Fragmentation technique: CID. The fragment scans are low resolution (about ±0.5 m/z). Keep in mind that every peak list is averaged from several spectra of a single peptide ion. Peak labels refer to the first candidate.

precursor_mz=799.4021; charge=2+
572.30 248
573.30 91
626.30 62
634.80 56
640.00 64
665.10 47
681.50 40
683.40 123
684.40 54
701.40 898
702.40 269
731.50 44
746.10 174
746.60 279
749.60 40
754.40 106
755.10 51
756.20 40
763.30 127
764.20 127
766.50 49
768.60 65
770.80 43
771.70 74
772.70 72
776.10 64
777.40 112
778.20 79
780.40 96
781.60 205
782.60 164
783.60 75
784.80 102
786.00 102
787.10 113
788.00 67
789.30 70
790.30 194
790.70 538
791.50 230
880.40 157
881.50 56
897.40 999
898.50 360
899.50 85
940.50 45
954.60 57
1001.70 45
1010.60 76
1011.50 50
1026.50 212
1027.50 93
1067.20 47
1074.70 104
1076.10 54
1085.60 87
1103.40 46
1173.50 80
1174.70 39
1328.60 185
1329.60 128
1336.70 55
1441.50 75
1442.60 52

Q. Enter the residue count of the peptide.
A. Number of residues: 13.

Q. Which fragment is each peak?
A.
572.30	y4
573.30	y4 iso1
681.50	b6
683.40	y5-18
701.40	y5
702.40	y5 iso1
790.70	p-18(2+)
880.40	b8-17
881.50	b8-17 iso1
897.40	b8
898.50	b8 iso1
1026.50	b9
1027.50	b9 iso1
1173.50	b10
1174.70	b10 iso1
1328.60	y11
1329.60	y11 iso1
1336.70	b11

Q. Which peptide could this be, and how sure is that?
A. RIPQSVTDEFYSR [0.99]

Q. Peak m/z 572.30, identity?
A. The ion observed at m/z 572.30 is y4. It represents the last 4 residues (FYSR), charge 1+.